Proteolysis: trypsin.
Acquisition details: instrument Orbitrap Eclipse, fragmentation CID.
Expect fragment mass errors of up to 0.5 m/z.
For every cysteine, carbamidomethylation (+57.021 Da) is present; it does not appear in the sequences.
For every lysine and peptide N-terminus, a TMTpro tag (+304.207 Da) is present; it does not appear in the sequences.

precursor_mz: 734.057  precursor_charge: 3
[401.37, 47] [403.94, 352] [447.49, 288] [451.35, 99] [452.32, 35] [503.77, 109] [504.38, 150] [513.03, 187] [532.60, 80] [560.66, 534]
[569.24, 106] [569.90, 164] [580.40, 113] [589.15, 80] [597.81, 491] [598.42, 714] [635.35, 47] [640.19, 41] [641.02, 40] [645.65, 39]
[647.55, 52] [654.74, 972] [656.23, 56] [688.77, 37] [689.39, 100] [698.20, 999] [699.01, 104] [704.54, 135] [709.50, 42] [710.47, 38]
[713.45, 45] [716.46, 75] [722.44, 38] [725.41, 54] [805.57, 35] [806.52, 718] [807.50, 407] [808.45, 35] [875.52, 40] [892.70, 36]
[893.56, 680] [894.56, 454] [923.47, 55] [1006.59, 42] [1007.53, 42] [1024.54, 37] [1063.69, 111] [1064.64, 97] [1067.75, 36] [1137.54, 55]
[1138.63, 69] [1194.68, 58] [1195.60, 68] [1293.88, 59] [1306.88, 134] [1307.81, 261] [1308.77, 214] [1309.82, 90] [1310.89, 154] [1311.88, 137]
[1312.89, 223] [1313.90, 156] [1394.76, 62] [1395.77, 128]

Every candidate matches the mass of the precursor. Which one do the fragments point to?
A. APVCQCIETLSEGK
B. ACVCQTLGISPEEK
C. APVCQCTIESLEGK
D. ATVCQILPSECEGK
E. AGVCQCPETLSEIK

Best fit: B

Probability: 0.99
Fragment ions:
451.35	y1
580.40	y2
709.50	y3
806.52	y4
403.94	y4^2
893.56	y5
447.49	y5^2
1063.69	y7
532.60	y7^2
635.35	b3
923.47	b5
1024.54	b6
513.03	b6^2
1137.54	b7
569.24	b7^2
1194.68	b8
597.81	b8^2
1307.81	b9
654.74	b9^2
1394.76	b10
698.20	b10^2
1007.53	b6-17
560.66	b7-18^2
503.77	y6^2 or b6-18^2
589.15	y8^2 or b8-18^2
452.32	y1+i
807.50	y4+i
894.56	y5+i
1308.77	b9+i